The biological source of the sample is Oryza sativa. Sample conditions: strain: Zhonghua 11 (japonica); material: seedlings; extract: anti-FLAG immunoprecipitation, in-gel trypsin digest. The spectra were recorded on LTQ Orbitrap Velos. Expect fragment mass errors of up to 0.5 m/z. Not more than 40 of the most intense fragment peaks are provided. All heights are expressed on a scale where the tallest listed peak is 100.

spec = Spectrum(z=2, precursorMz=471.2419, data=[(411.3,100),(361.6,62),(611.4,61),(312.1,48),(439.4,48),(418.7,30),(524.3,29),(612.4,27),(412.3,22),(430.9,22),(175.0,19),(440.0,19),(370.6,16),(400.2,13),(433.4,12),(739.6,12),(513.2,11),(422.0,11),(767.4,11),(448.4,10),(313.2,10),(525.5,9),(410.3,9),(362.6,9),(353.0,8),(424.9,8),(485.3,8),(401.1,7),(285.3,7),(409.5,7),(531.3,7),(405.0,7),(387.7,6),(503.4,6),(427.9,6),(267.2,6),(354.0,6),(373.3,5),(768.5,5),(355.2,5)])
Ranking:
* MAKIS[Phospho]RR	95%
Precursor mass error: +1.6 ppm
Bond coverage: 3 of 6
Residues the ladder does not order: M1-A2, I4-R6
Labelled peaks: y(4) (611.4), y(5) (739.6), y(5)^2 (370.6), b(6) (767.4), y(3)-H3PO4 (400.2), y(5)-H2O^2 (361.6), y(1) or a(2) (175.0), b(5)-H3PO4 or y(4)-H3PO4 (513.2), y(4) M+1 (612.4), b(6) M+1 (768.5)